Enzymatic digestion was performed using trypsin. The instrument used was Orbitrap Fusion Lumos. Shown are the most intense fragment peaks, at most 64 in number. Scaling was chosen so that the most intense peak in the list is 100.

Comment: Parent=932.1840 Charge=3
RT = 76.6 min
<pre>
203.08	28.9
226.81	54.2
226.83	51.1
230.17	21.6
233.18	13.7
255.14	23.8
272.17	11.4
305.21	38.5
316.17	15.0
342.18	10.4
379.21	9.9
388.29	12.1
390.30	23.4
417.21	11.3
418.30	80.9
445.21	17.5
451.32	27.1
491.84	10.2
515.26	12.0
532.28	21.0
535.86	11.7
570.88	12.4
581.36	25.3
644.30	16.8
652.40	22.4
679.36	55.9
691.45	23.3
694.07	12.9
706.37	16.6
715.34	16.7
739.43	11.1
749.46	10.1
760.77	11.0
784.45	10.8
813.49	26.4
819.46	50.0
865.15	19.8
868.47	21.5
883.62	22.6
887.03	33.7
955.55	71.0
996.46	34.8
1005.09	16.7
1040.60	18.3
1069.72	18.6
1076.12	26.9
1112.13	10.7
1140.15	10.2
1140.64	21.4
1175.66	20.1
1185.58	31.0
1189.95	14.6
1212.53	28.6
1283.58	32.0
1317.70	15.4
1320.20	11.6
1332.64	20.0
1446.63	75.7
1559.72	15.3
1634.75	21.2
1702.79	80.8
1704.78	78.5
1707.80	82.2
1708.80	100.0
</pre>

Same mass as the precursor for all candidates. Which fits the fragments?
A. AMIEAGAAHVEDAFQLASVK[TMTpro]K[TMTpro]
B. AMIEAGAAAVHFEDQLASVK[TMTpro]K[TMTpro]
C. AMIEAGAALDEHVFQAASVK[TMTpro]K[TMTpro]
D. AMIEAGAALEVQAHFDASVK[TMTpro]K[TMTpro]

Select B (AMIEAGAAAVHFEDQLASVK[TMTpro]K[TMTpro]).

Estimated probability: 99%
Interpreted peaks: 203.08 = b2+, 305.21 = tag ion, 316.17 = b3+, 379.21 = int(AAVH), 417.21 = a4+, 445.21 = b4+, 451.32 = y1+, 491.84 = y3++, 570.88 = y5++, 644.30 = b7+, 691.45 = y7++, 715.34 = b8+, 813.49 = y9++, 883.62 = y2+, 887.03 = y10++, 955.55 = y11++, 1005.09 = y12++, 1040.60 = y13++, 1069.72 = y4+, 1076.12 = y14++, 1140.15 = y16++, 1140.64 = y16++ isotope, 1175.66 = y17++, 1707.80 = b17-H2O+, 1708.80 = b17-NH3+